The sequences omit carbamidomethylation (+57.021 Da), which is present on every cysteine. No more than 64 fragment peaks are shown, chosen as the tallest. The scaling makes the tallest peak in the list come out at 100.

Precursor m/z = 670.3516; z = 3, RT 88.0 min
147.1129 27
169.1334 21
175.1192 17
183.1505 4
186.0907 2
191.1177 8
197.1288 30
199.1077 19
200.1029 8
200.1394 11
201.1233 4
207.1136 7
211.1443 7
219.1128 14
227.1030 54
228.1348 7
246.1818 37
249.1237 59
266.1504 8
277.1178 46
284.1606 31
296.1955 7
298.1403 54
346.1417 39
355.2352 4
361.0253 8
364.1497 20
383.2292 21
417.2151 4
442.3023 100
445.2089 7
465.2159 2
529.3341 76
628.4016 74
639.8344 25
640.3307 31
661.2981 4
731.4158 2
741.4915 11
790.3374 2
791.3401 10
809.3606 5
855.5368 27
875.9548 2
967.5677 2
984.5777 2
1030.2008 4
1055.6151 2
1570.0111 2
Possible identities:
1. FESFPEAFAQNLVSPVVK, probability 99%
Modified residues: none
Bond coverage: 9 of 17
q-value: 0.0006
Precursor neutral mass: 2008.033 Da
Annotated peaks:
442.3023 y4+
529.3341 y5+
628.4016 y6+
249.1237 a2+
298.1403 int PEA
227.1030 int PE
277.1178 b2+
346.1417 b3-H2O+
246.1818 y2+
284.1606 int VSP
197.1288 int PV
855.5368 y8+
147.1129 y1+
383.2292 int VSPV
169.1334 int PV-CO
364.1497 b3+
199.1077 int PE-CO
219.1128 int AF
200.1394 int NL-CO
741.4915 y7+
191.1177 int AF-CO
266.1504 int VSP-H2O
200.1029 int AQ
445.2089 int FPEA
296.1955 int PVV
228.1348 int NL
790.3374 b7-H2O+

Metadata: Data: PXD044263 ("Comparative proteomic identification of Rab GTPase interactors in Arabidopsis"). The origin of the sample is Arabidopsis thaliana. The sample: strain: Col-0; material: roots; treatment: naphthyl acetic acid; dose: 5 µM; time: 3 days after treatment (17 days growth); medium: 0.3x Murashige and Skoog, 1% sucrose, liquid; extract: anti-GFP co-immunoprecipitation of crosslinked microsomes. Proteolysis: trypsin. Run on Q Exactive.